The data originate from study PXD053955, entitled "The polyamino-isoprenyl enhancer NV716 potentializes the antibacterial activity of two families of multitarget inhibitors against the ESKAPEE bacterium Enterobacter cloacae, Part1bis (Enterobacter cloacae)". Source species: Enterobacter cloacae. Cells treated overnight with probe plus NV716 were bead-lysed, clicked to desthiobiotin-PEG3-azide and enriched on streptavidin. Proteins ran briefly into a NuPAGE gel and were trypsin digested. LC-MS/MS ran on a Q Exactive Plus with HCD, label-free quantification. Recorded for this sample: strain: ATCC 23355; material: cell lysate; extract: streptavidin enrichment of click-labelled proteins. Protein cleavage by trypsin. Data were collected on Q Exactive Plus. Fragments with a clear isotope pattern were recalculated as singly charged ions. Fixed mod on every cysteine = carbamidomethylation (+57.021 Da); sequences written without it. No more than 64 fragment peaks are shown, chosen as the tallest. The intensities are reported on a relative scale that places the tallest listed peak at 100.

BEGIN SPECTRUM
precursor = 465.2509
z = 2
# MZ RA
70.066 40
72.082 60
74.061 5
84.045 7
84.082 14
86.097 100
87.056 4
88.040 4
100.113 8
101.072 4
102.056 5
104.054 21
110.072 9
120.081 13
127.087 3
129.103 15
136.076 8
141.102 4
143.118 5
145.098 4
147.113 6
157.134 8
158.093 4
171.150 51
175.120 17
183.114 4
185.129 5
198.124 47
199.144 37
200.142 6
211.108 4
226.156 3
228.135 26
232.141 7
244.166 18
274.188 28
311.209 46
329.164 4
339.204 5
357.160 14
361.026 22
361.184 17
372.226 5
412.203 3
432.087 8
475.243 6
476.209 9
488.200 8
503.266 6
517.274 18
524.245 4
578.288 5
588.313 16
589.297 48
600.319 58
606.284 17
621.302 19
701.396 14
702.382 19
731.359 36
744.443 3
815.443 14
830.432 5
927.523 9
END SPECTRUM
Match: VVMPMGAPK (very high, 99%)
Monoisotopic mass: 928.4874 Da
Cleavages seen: 7 of 8
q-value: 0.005
Measured neutral mass: 928.487 Da
Identified fragments: 70.066 (Imm-P) | 72.082 (Imm-V) | 84.082 (Imm-K-17) | 104.054 (Imm-M) | 129.103 (y1-18) | 147.113 (y1) | 171.150 (a2) | 199.144 (b2) | 226.156 (y2-18) | 244.166 (y2) | 357.160 (int(PMGA)) | 372.226 (y4) | 503.266 (y5) | 600.319 (y6) | 731.359 (y7) | 830.432 (y8)